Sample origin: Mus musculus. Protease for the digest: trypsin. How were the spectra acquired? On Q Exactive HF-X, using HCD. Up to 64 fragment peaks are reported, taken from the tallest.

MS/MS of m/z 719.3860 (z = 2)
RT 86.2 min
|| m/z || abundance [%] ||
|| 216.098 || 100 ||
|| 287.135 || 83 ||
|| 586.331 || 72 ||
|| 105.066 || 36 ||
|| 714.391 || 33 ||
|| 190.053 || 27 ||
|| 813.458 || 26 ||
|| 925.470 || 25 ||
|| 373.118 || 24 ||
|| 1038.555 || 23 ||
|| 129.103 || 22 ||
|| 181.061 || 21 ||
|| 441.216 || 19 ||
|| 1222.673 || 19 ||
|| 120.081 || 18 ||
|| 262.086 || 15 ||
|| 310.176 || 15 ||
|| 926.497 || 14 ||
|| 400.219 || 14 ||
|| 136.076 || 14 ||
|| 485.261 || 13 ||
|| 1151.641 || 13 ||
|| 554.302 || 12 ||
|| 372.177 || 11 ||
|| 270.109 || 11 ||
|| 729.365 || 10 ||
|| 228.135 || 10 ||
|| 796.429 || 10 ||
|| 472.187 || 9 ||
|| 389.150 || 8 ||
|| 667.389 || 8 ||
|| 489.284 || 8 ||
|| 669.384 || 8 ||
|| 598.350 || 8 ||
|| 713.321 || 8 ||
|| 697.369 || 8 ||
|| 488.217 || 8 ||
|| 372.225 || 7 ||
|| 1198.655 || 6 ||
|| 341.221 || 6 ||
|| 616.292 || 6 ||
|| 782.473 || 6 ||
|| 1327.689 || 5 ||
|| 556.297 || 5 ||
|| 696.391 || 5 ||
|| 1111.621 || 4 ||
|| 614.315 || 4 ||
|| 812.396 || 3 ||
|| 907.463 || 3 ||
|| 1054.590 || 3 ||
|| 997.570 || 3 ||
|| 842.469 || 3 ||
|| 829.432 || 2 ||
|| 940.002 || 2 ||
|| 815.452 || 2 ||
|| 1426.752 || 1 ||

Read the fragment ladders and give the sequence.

The precursor at m/z 719.3860 with charge 2+ has a neutral mass of 1436.757 Da.

Reading the y ions from the C-terminus, with water plus a proton (19.018) as the start:
y2 310.176: +291.158 = perhaps K + Y (order unknown)
y3 441.216: +131.040 = M
y4 554.302: +113.086 = L/I
y5 667.389: +113.087 = L/I
y6 796.429: +129.040 = E
y7 925.470: +129.041 = E
y8 1038.555: +113.085 = L/I
y9 1151.641: +113.086 = L/I
y10 1222.673: +71.032 = A
Interval from the last y ion to the full peptide (MH+): 215.09 = perhaps N + T, or Q + S (order unknown)

Series: b; read from: N-terminus; start: a proton (1.007):
b2 216.098: +215.091 = perhaps N + T, or Q + S (order unknown)
b3 287.135: +71.037 = A
b4 400.219: +113.084 = L/I

Reading, N- to C-terminus: <215.091>ALLEELLM<291.158> (unresolved stretches are given as masses). Leu and Ile weigh the same, so both are written L.

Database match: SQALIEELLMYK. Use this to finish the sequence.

- SQ: calculated 215.091, observed 215.091
- YK: calculated 291.158, observed 291.158
The peptide's calculated mass is 1436.759 Da.

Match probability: 99%
Assignments: 216.098 is b2, 287.135 is b3, 925.470 is y7, 1038.555 is y8, 129.103 is y1-H2O, 441.216 is y3, 1222.673 is y10, 310.176 is y2, 400.219 is b4, 136.076 is Imm-Y, 485.261 is internal-LIEE, 1151.641 is y9, 554.302 is y4, 372.177 is internal-IEE, 270.109 is b3-NH3, 796.429 is y6, 667.389 is y5, 372.225 is a4, 907.463 is y7-H2O